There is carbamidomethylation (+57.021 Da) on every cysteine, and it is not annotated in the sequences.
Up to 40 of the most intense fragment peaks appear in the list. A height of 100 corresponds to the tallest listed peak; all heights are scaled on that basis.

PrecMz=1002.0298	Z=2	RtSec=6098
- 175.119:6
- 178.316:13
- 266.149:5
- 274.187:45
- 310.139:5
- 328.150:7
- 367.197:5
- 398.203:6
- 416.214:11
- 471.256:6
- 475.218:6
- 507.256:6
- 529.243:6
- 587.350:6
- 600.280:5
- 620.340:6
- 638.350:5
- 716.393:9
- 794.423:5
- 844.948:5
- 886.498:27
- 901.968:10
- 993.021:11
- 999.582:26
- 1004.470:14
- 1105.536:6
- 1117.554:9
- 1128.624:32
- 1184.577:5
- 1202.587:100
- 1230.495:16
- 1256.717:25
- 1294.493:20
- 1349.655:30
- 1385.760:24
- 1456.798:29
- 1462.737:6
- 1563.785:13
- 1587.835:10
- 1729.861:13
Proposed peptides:
1) SLNTMAEKELGIEVVDVR (prob. 99%)
PTMs: none
Calculated mass: 2002.0405 Da
Matched intensity: 57%
Observed mass: 2002.045 Da
Peak identities: 175.119 = y1 +R | 274.187 = y2 +V | 587.350 = y5 +VVD | 716.393 = y6 +E | 886.498 = y8 +GI | 999.582 = y9 +L | 1128.624 = y10 +E | 1256.717 = y11 +K | 1385.760 = y12 +E | 1456.798 = y13 +A | 1587.835 = y14 +M | 794.423 = y14^2+ | 844.948 = y15^2+ +T | 901.968 = y16^2+ +N | 416.214 = b4 | 1004.470 = b9 | 1117.554 = b10 +L | 1729.861 = b16 | 471.256 = y4-17 | 398.203 = b4-18 | 529.243 = b5-18 | 600.280 = b6-18 | 993.021 = precursor-18^2+

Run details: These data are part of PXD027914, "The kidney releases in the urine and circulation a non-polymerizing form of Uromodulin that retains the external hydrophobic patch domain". Sample details: organism: Homo sapiens; method: Orbitrap Fusion Lumos, trypsin digest, EThcD. For digestion, trypsin was used. The fragmentation method was HCD.